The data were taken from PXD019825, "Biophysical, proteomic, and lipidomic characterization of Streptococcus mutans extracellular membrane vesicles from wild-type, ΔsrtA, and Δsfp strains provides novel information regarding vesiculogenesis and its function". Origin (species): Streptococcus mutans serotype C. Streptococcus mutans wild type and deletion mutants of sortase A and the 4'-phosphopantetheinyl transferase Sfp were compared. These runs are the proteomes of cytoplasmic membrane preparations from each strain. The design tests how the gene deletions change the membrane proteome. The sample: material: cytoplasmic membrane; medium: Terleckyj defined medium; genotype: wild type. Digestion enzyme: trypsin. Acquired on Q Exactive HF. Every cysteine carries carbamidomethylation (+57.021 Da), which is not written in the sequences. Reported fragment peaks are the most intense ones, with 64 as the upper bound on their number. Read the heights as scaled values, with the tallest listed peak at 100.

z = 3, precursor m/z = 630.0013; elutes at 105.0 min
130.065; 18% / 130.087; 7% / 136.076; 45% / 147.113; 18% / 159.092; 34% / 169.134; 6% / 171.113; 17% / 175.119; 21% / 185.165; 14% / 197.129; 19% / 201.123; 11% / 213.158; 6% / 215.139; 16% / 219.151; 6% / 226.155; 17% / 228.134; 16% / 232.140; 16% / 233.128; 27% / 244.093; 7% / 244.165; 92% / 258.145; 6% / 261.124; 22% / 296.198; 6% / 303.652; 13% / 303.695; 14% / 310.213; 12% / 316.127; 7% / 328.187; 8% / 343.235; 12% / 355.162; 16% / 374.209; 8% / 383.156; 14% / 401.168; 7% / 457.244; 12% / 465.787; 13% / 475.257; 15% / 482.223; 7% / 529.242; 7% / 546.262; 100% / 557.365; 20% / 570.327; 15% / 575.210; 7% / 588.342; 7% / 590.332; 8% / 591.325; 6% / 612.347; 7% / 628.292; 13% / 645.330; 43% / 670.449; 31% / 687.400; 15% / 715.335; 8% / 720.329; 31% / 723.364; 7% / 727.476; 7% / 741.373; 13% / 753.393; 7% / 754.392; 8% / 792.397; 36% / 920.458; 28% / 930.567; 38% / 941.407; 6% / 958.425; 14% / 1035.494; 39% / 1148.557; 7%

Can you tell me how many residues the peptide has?
It has 17 residues.

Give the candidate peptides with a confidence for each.
LGVSGDWENPYITLVPK
Confidence: very high, 99%

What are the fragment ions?
244.165 (y2), 136.076 (Y immonium), 930.567 (y8), 159.092 (W immonium), 670.449 (y6), 557.365 (y5), 147.113 (y1), 226.155 (y2-H2O), 171.113 (b2), 475.257 (internal PYIT), 958.425 (b9), 465.787 (y8++), 343.235 (y3), 310.213 (internal LVP), 374.209 (internal PYI), 715.335 (b7), 588.342 (internal PYITL), 130.087 (y1-NH3), 941.407 (b9-NH3)
Likely co-fragmented peptide: EGDVVQIIDGAFVGQEGR, 3+, precursor 630.32. Ions: 175.119 (y1), 232.140 (y2), 401.168 (b4), 546.262 (y5), 628.292 (b6), 645.330 (y6), 741.373 (b7), 792.397 (y7), 920.458 (y9)